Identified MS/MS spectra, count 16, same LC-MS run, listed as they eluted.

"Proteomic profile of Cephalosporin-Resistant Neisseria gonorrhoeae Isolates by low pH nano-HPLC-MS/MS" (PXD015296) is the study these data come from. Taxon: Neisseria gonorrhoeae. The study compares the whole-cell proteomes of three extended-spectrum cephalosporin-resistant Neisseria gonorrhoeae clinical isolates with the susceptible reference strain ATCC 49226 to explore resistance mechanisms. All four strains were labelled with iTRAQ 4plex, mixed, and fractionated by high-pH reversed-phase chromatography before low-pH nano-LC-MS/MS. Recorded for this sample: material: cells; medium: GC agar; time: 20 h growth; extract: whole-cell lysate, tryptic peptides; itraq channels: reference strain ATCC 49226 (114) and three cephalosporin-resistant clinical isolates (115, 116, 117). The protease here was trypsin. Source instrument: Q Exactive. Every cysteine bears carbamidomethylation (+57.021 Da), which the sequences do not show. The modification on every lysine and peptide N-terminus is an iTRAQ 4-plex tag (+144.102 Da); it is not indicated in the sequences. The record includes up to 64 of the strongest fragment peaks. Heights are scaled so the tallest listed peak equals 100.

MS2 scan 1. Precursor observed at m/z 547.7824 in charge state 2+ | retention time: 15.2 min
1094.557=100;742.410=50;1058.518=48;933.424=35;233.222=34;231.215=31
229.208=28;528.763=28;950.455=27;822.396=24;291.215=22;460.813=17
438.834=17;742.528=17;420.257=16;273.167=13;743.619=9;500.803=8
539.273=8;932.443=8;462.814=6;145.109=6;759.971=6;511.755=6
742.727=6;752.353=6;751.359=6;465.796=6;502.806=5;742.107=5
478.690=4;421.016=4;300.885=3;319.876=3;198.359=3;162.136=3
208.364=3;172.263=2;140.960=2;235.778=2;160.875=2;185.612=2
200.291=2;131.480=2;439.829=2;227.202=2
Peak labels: 291.215 (y1) | 420.257 (y2) | 751.359 (y5) | 822.396 (y6) | 273.167 (b1) | 539.273 (p-NH3^2+) | 1094.557 (p) | 145.109 (cleaved tag)
Top hit: QASDEEK
Reliability: highly likely, 90%
Modifications: only the fixed ones; Bonds covered: 4 of 6; Protein: Elongation factor G (fusA, Q5F5S3); Species: Neisseria gonorrhoeae

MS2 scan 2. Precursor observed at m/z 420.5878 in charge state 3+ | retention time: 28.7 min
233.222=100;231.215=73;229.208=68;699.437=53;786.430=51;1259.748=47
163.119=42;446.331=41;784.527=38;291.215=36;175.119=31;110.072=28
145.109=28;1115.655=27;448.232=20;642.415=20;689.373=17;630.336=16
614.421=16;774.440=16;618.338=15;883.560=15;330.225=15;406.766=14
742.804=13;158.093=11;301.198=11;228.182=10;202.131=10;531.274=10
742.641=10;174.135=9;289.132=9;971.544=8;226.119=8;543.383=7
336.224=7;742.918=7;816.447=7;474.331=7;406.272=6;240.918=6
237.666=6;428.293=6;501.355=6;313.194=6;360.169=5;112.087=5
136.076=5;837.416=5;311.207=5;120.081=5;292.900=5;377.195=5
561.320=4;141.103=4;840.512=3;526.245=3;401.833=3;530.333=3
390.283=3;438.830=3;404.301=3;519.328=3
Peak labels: 175.119 (y1) | 377.195 (y3) | 448.232 (y4) | 561.320 (y5) | 618.338 (y6) | 689.373 (y7) | 786.430 (y8) | 202.131 (b1) | 474.331 (b2) | 237.666 (b2^2+) | 642.415 (b4) | 699.437 (b5) | 406.766 (b6^2+) | 883.560 (b7) | 158.093 (y1-NH3) | 289.132 (y2-NH3) | 360.169 (y3-NH3) | 313.194 (b4-NH3^2+) | 174.135 (a1) | 446.331 (a2) | 543.383 (a3) | 614.421 (a4) | 1259.748 (p) | 226.119 (internal-PAG) | 112.087 (Imm-R-NH3) | 145.109 (cleaved tag)
Top hit: GKPAGIAAMR
Reliability: almost certain, 99%
Modifications: only the fixed ones; Bonds covered: 8 of 9; Protein: Phage associated protein (E8M63_12510, A0AAX2TM54); Species: Neisseria gonorrhoeae

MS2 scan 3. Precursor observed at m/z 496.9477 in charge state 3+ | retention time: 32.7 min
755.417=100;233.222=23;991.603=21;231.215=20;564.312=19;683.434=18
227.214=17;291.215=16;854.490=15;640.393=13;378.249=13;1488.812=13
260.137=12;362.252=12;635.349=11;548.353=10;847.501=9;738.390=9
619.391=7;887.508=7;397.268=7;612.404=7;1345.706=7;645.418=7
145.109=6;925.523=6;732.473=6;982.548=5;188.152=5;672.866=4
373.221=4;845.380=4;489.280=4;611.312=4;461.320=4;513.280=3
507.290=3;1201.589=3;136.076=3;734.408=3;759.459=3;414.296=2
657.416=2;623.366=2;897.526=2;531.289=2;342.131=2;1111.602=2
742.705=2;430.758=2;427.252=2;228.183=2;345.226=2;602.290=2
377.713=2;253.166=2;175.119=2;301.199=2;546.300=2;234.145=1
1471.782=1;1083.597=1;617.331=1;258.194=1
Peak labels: 291.215 (y1) | 378.249 (y2) | 507.290 (y3) | 564.312 (y4) | 635.349 (y5) | 734.408 (y6) | 258.194 (b1) | 414.296 (b2) | 640.393 (b4) | 755.417 (b5) | 854.490 (b6) | 925.523 (b7) | 982.548 (b8) | 1111.602 (b9) | 489.280 (y3-H2O) | 546.300 (y4-H2O) | 617.331 (y5-H2O) | 397.268 (b2-NH3) | 623.366 (b4-NH3) | 738.390 (b5-NH3) | 897.526 (a7) | 1083.597 (a9) | 342.131 (internal-PED) | 145.109 (cleaved tag)
Top hit: LRPEDVAGESK
Reliability: almost certain, 99%
Modifications: only the fixed ones; Bonds covered: 9 of 10; Protein: Arginine--tRNA ligase (argS, Q5F835); Species: Neisseria gonorrhoeae
Apparently also in the isolation window: LKDNEYYTR, charge 3, m/z 497.27; its peaks: 175.119 (y1) | 602.290 (y4) | 645.418 (b3) | 759.459 (b4) | 845.380 (y6)

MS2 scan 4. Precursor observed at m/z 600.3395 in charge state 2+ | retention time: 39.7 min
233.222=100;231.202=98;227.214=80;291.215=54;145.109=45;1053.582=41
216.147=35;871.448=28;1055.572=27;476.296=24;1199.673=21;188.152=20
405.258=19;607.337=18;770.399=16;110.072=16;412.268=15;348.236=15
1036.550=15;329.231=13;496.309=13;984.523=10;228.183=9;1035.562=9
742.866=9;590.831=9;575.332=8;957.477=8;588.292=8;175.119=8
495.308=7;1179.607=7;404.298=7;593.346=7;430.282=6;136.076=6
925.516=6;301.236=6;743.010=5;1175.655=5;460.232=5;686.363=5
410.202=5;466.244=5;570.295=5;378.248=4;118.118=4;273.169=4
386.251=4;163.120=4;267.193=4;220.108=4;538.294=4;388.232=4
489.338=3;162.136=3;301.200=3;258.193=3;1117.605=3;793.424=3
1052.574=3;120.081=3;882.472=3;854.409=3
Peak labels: 291.215 (y1) | 405.258 (y2) | 476.296 (y3) | 607.337 (y4) | 770.399 (y5) | 871.448 (y6) | 216.147 (b1) | 329.231 (b2) | 430.282 (b3) | 593.346 (b4) | 388.232 (y2-NH3) | 412.268 (b3-H2O) | 575.332 (b4-H2O) | 188.152 (a1) | 301.236 (a2) | 1199.673 (p) | 136.076 (Imm-Y) | 145.109 (cleaved tag)
Top hit: AITYMANK
Reliability: almost certain, 99%
Modifications: only the fixed ones; Bonds covered: 7 of 7

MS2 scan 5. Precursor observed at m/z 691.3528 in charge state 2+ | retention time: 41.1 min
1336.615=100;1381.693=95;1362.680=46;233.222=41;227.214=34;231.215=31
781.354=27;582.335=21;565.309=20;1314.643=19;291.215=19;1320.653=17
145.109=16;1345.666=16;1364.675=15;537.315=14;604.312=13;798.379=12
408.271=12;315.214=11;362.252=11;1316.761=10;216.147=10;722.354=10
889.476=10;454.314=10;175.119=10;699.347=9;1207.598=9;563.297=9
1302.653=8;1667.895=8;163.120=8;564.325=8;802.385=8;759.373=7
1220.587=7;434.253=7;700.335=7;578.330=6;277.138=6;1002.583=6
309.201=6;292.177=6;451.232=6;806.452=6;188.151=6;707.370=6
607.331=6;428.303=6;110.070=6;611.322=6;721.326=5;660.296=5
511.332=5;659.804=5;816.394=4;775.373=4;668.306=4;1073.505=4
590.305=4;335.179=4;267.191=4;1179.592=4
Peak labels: 175.119 (y1) | 451.232 (y3) | 607.331 (y4) | 722.354 (y5) | 292.177 (b1) | 434.253 (b3) | 563.297 (b4) | 775.373 (b6) | 1207.598 (b9) | 590.305 (y4-NH3) | 802.385 (y6-NH3) | 1073.505 (y9-NH3) | 1179.592 (a9) | 1381.693 (p) | 145.109 (cleaved tag)
Top hit: FAAEPDRFER
Reliability: highly likely, 90%
Modifications: only the fixed ones; Bonds covered: 7 of 9; Protein: Glucose-6-phosphate isomerase 2 (pgi2, Q5F694); Species: Neisseria gonorrhoeae

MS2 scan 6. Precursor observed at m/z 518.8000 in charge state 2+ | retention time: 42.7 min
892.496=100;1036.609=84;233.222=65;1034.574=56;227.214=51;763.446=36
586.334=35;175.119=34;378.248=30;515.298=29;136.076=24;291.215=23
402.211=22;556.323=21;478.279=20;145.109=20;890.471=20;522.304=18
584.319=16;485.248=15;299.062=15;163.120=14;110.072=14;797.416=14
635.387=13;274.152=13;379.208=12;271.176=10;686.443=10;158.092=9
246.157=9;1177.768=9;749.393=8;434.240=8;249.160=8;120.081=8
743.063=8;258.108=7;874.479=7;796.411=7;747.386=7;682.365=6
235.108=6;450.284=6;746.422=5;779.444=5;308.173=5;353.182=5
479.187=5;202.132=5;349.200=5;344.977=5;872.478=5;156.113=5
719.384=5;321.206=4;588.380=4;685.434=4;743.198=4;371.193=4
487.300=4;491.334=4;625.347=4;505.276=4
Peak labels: 175.119 (y1) | 522.304 (y4) | 635.387 (y5) | 763.446 (y6) | 274.152 (b1) | 402.211 (b2) | 515.298 (b3) | 586.334 (b4) | 749.393 (b5) | 158.092 (y1-NH3) | 271.176 (y2-NH3) | 434.240 (y3-NH3) | 505.276 (y4-NH3) | 746.422 (y6-NH3) | 246.157 (a1) | 487.300 (a3) | 136.076 (Imm-Y) | 145.109 (cleaved tag)
Top hit: EQIAYLR
Reliability: almost certain, 99%
Modifications: only the fixed ones; Bonds covered: 6 of 6; Protein: Nucleotide-binding protein NGO_0315 (NGO_0315, Q5F9S5); Species: Neisseria gonorrhoeae
Apparently also in the isolation window: YAVFGNPAAHSK, charge 3, m/z 517.28; its peaks: 291.215 (y1) | 378.248 (y2) | 379.208 (b2) | 478.279 (b3) | 625.347 (b4) | 682.365 (b5) | 796.411 (b6)

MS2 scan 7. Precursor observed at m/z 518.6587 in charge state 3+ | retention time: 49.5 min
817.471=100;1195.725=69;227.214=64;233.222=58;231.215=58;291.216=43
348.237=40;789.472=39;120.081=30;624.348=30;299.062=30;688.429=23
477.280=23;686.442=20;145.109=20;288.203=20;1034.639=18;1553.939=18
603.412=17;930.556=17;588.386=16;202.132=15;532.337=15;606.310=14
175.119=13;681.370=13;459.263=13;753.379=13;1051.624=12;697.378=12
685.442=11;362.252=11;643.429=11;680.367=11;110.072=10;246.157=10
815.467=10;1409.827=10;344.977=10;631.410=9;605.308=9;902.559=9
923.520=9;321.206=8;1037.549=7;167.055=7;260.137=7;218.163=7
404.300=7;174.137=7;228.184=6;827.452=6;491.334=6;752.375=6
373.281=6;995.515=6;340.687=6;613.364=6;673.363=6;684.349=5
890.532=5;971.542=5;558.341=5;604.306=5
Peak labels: 291.216 (y1) | 362.252 (y2) | 643.429 (y5) | 1195.725 (y10) | 246.157 (b1) | 218.163 (a1) | 145.109 (cleaved tag)
Top hit: TIPGIERPAIAK
Reliability: highly likely, 90%
Modifications: only the fixed ones; Bonds covered: 5 of 11; Protein: Phosphate acyltransferase (plsX, Q5F4X3); Species: Neisseria gonorrhoeae
Apparently also in the isolation window: DKVGEIFEGK, charge 3, m/z 518.64; its peaks: 348.237 (y2) | 477.280 (y3) | 532.337 (b2) | 624.348 (y4) | 688.429 (b4) | 817.471 (b5) | 930.556 (b6)

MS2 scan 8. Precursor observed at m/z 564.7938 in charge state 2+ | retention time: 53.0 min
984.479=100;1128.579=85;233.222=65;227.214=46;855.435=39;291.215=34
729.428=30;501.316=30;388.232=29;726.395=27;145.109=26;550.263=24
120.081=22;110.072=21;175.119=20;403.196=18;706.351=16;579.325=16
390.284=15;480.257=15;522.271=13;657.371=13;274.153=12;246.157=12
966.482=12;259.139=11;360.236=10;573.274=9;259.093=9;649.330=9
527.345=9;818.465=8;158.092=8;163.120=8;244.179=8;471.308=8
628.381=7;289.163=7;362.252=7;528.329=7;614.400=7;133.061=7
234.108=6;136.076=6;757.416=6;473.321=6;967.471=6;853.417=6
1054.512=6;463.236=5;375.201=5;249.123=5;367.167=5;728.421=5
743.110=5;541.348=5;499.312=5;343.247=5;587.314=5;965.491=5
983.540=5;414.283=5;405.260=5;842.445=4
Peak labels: 175.119 (y1) | 480.257 (y4) | 579.325 (y5) | 726.395 (y6) | 855.435 (y7) | 274.153 (b1) | 403.196 (b2) | 550.263 (b3) | 649.330 (b4) | 706.351 (b5) | 853.417 (b6) | 158.092 (y1-NH3) | 259.139 (y2-NH3) | 463.236 (y4-NH3) | 246.157 (a1) | 375.201 (a2) | 522.271 (a3) | 1128.579 (p) | 120.081 (Imm-F) | 145.109 (cleaved tag)
Top hit: EEFVGFTR
Reliability: almost certain, 99%
Modifications: only the fixed ones; Bonds covered: 7 of 7; Protein: Anthranilate phosphoribosyltransferase (trpD, Q5F7H5); Species: Neisseria gonorrhoeae

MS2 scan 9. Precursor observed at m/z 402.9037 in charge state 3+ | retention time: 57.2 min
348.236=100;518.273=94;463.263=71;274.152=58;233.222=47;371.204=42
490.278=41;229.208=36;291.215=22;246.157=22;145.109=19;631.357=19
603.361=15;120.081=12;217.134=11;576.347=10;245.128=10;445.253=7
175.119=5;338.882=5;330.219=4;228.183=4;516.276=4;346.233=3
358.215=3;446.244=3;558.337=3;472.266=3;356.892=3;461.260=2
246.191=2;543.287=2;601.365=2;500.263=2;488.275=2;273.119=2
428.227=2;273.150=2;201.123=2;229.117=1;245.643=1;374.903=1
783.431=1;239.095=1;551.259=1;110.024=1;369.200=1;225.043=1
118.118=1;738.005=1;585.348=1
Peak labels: 291.215 (y1) | 348.236 (y2) | 463.263 (y3) | 576.347 (y4) | 274.152 (b1) | 371.204 (b2) | 518.273 (b3) | 631.357 (b4) | 445.253 (y3-H2O) | 558.337 (y4-H2O) | 500.263 (b3-H2O) | 246.157 (a1) | 490.278 (a3) | 603.361 (a4) | 201.123 (internal-ID-CO) | 217.134 (internal-PF-CO) | 229.117 (internal-ID) | 245.128 (internal-PF) | 358.215 (internal-PFL) | 120.081 (Imm-F) | 145.109 (cleaved tag)
Top hit: EPFLIDGK
Reliability: almost certain, 99%
Modifications: only the fixed ones; Bonds covered: 7 of 7

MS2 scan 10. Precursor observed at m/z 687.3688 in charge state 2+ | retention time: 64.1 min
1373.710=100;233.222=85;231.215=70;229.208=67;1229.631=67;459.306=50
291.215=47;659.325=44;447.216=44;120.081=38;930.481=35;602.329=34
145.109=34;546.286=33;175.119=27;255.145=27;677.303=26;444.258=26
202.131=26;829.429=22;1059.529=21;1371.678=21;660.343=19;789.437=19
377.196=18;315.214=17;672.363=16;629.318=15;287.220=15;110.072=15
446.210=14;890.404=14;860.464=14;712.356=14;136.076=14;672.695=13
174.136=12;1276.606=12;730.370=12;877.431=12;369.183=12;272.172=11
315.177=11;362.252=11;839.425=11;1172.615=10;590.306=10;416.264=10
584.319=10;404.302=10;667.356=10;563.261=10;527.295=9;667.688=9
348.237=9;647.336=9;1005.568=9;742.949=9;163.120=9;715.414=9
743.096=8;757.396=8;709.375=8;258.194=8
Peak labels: 175.119 (y1) | 416.264 (y3) | 715.414 (y6) | 446.210 (b2) | 659.325 (b4) | 829.429 (b6) | 527.295 (y4-H2O) | 145.109 (cleaved tag)
Top hit: DWNVVAEQLR
Reliability: highly likely, 90%
Modifications: only the fixed ones; Bonds covered: 5 of 9

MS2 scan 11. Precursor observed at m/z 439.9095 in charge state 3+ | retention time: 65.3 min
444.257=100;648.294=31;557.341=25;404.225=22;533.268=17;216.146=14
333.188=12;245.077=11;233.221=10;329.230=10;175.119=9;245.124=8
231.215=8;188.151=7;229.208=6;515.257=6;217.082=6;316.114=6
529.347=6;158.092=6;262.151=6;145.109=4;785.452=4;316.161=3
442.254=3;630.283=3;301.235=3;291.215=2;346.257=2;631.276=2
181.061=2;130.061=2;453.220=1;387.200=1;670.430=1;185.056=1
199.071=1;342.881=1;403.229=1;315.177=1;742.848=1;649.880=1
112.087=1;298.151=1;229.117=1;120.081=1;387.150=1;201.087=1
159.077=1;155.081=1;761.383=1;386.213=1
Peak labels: 175.119 (y1) | 262.151 (y2) | 333.188 (y3) | 404.225 (y4) | 533.268 (y5) | 648.294 (y6) | 761.383 (y7) | 216.146 (b1) | 329.230 (b2) | 444.257 (b3) | 557.341 (b4) | 670.430 (b5) | 785.452 (b6) | 158.092 (y1-NH3) | 245.124 (y2-NH3) | 315.177 (y3-H2O) | 316.161 (y3-NH3) | 386.213 (y4-H2O) | 387.200 (y4-NH3) | 515.257 (y5-H2O) | 630.283 (y6-H2O) | 188.151 (a1) | 301.235 (a2) | 529.347 (a4) | 159.077 (internal-AS) | 201.087 (internal-EA) | 217.082 (internal-DE-CO) | 229.117 (internal-ID) | 245.077 (internal-DE) | 316.114 (internal-DEA) | 387.150 (internal-DEAA) | 112.087 (Imm-R-NH3) | 145.109 (cleaved tag)
Top hit: AIDLIDEAASR
Reliability: almost certain, 99%
Modifications: only the fixed ones; Bonds covered: 10 of 10

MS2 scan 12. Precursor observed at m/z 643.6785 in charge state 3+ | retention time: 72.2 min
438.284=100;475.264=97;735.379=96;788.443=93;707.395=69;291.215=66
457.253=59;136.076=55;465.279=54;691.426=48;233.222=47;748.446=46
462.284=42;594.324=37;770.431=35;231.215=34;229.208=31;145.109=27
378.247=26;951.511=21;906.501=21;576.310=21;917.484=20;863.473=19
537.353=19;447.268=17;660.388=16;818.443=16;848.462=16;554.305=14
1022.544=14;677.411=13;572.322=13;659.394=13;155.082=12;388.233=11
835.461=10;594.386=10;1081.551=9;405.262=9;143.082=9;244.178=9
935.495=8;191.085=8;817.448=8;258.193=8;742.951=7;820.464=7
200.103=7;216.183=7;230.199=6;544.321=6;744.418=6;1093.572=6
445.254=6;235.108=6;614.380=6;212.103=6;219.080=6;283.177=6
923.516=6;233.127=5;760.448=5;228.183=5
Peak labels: 291.215 (y1) | 438.284 (y2) | 537.353 (y3) | 691.426 (y5) | 748.446 (y6) | 863.473 (y7) | 1081.551 (y9) | 244.178 (b1) | 388.233 (b3) | 475.264 (b4) | 572.322 (b5) | 735.379 (b6) | 848.462 (b7) | 935.495 (b8) | 457.253 (b4-H2O) | 554.305 (b5-H2O) | 917.484 (b8-H2O) | 216.183 (a1) | 447.268 (a4) | 544.321 (a5) | 820.464 (a7) | 155.082 (internal-GP) | 191.085 (internal-SM-CO) | 212.103 (internal-GPG) | 219.080 (internal-SM) | 136.076 (Imm-Y) | 145.109 (cleaved tag)
Top hit: VSGSPYISMDGPGVFK
Reliability: highly likely, 90%
Modifications: only the fixed ones; Bonds covered: 13 of 15; Protein: Beta-ketoacyl-[acyl-carrier-protein] synthase III (fabH, Q5F4X5); Species: Neisseria gonorrhoeae

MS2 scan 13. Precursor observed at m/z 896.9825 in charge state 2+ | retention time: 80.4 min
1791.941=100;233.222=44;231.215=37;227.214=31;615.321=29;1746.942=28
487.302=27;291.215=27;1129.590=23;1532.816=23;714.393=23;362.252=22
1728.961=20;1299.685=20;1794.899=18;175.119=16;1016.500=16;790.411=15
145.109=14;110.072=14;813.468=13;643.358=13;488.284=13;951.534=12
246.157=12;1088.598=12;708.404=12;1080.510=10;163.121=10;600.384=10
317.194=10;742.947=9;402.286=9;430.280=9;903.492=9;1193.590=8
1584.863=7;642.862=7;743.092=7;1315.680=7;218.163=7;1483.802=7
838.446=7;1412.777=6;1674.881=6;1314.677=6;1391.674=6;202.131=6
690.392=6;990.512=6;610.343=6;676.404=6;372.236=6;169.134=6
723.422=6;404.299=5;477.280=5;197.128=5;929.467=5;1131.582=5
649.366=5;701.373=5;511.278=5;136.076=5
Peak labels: 175.119 (y1) | 488.284 (y4) | 1080.510 (y10) | 1193.590 (y11) | 246.157 (b1) | 317.194 (b2) | 430.280 (b3) | 487.302 (b4) | 600.384 (b5) | 929.467 (y9-CH4SO) | 1016.500 (y10-CH4SO) | 1129.590 (y11-CH4SO) | 1412.777 (y14-CH4SO) | 218.163 (a1) | 402.286 (a3) | 145.109 (cleaved tag)
Top hit: TALGILSAM(ox)TADELAR
Reliability: highly likely, 90%
Modifications: oxidation on M9; Bonds covered: 8 of 15; Protein: Holliday junction branch migration complex subunit RuvA (ruvA, Q5F636); Species: Neisseria gonorrhoeae

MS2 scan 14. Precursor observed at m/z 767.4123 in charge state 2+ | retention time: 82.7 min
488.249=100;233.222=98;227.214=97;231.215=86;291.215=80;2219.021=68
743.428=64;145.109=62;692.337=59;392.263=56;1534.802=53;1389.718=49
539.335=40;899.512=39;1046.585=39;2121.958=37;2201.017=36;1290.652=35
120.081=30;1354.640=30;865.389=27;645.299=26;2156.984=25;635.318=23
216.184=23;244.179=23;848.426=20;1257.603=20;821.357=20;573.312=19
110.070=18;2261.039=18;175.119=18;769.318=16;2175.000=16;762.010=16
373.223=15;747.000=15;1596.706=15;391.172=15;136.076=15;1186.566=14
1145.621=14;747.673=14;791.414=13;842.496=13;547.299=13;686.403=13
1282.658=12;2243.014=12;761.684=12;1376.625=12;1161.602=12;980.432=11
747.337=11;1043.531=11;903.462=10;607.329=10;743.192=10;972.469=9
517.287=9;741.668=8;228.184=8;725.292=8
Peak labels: 291.215 (y1) | 392.263 (y2) | 539.335 (y3) | 686.403 (y4) | 743.428 (y5) | 842.496 (y6) | 899.512 (y7) | 1046.585 (y8) | 1161.602 (y9) | 1290.652 (y10) | 244.179 (b1) | 373.223 (b2) | 488.249 (b3) | 635.318 (b4) | 692.337 (b5) | 791.414 (b6) | 848.426 (b7) | 216.184 (a1) | 120.081 (Imm-F) | 145.109 (cleaved tag)
Top hit: VEDFGVGFFTK
Reliability: almost certain, 99%
Modifications: only the fixed ones; Bonds covered: 10 of 10

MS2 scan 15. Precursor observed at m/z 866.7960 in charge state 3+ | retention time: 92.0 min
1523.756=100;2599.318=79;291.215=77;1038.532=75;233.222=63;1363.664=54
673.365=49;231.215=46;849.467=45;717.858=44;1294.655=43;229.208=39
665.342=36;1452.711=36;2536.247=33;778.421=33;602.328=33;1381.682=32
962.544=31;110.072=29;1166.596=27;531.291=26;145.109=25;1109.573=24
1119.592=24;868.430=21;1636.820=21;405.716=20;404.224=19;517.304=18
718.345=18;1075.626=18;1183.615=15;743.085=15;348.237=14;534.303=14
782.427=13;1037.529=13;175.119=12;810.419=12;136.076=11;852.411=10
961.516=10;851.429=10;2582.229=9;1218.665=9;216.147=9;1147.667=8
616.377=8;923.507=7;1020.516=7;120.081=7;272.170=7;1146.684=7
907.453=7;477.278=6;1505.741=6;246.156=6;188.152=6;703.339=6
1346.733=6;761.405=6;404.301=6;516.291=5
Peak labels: 291.215 (y1) | 534.303 (y3) | 665.342 (y4) | 778.421 (y5) | 849.467 (y6) | 962.544 (y7) | 1075.626 (y8) | 1146.684 (y9) | 216.147 (b1) | 531.291 (b4) | 602.328 (b5) | 673.365 (b6) | 810.419 (b7) | 405.716 (b7^2+) | 923.507 (b8) | 1038.532 (b9) | 1109.573 (b10) | 1166.596 (b11) | 1294.655 (b12) | 1381.682 (b13) | 1452.711 (b14) | 1523.756 (b15) | 1636.820 (b16) | 516.291 (y3-H2O) | 761.405 (y5-NH3) | 1183.615 (y22-NH3^2+) | 1020.516 (b9-H2O) | 1363.664 (b13-H2O) | 717.858 (b14-H2O^2+) | 718.345 (b14-NH3^2+) | 1505.741 (b15-H2O) | 188.152 (a1) | 782.427 (a7) | 110.072 (Imm-H) | 145.109 (cleaved tag)
Top hit: ALSDAAHLDAGQSAALLALMQDK
Reliability: almost certain, 99%
Modifications: only the fixed ones; Bonds covered: 19 of 22; Protein: ATP phosphoribosyltransferase regulatory subunit (hisZ, Q5F9J6); Species: Neisseria gonorrhoeae

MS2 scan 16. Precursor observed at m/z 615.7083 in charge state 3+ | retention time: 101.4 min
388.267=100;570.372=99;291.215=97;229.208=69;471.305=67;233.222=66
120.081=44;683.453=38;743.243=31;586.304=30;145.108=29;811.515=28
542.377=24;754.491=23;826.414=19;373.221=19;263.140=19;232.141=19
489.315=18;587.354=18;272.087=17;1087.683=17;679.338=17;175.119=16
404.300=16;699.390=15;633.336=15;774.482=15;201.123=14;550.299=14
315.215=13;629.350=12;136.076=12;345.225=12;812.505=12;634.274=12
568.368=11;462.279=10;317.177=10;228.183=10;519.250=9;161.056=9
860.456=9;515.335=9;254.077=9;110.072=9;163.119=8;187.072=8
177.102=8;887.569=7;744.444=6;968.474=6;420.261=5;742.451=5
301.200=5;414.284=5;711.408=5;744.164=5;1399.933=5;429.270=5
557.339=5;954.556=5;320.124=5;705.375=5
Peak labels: 291.215 (y1) | 388.267 (y2) | 489.315 (y3) | 301.200 (b2) | 414.284 (b3) | 471.305 (b4) | 570.372 (b5) | 683.453 (b6) | 754.491 (b7) | 811.515 (b8) | 542.377 (a5) | 320.124 (internal-GFD) | 120.081 (Imm-F) | 145.108 (cleaved tag)
Top hit: VGLGVIAGIGFDITPK
Reliability: almost certain, 99%
Modifications: only the fixed ones; Bonds covered: 10 of 15; Protein: Opacity protein opA54 (NGO_05420, A0A0H4IV74); Species: Neisseria gonorrhoeae